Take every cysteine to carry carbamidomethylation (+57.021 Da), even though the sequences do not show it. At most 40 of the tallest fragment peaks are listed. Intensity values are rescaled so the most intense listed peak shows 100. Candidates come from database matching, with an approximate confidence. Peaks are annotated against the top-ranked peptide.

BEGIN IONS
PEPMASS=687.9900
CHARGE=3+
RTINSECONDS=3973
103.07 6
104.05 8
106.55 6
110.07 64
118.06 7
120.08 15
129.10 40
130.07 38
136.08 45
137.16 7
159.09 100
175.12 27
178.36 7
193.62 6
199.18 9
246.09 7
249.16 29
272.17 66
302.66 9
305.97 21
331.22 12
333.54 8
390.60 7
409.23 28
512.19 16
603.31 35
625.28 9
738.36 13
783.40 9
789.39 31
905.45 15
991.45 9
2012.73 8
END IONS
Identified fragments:
M immonium 104.05
H immonium 110.07
F immonium 120.08
W immonium 159.09
y1 175.12
b2 246.09
y2 272.17
y3 409.23
b4 512.19
y5 603.31
b5 625.28
b6 738.36
y6 789.39
y8 991.45
Proposed peptide: MNEHLLFWSDWGHHPR
Estimated probability: 0.99
Modified residues: none
Monoisotopic mass: 2060.9428 Da
Mass error: +2.6 ppm
Organism: Homo sapiens

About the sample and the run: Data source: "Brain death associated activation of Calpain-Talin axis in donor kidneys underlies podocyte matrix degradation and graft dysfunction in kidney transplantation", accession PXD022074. Organism(s): Homo sapiens. Recorded for this sample: run type: fraction series; material: kidney cortex biopsy, pooled; fraction: gel slice 01. Digest: trypsin. The experiment used Q Exactive HF as its mass spectrometer.